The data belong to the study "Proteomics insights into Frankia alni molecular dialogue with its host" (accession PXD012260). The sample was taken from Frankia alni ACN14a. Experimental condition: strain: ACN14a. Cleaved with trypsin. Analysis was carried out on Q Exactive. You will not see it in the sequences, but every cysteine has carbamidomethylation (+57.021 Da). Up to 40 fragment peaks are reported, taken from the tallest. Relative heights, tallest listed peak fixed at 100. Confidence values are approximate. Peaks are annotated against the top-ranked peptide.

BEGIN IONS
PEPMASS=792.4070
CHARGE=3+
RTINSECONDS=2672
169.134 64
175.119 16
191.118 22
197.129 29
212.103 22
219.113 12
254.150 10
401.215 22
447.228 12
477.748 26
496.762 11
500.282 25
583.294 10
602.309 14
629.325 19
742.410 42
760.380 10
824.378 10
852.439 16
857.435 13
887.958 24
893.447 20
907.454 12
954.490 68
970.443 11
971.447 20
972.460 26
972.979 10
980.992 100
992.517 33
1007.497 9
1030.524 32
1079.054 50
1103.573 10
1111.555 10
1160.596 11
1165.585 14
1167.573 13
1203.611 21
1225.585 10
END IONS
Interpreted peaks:
169.134,int. PV-CO
175.119,y1
191.118,a2
197.129,int. PV
212.103,int. PN
219.113,b2
254.150,int. PVG
401.215,y3
477.748,y8 2+
500.282,y4
583.294,y10 2+
629.325,y5
742.410,y6
852.439,y15 2+
857.435,y7
887.958,y16 2+
954.490,y8
980.992,y18 2+
1030.524,y19 2+
1079.054,y20 2+
1111.555,b11
1165.585,y10
Interpretation: FAPVGEAPRADVPNPDLEVPER (0.99)
Mods: none; Formula: C105H163N29O34; Monoisotopic mass: 2374.1917 Da; Precursor mass error: +3.1 ppm; Intensity explained: 71%; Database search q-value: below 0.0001; Source protein: Pyridoxamine 5'-phosphate oxidase N-terminal domain-containing protein (FRAAL2441, Q0RN06); Residues: 93-114; Order taken from the database: F1-A2, G5-E6, P8-D11, P13-N14, P20-E21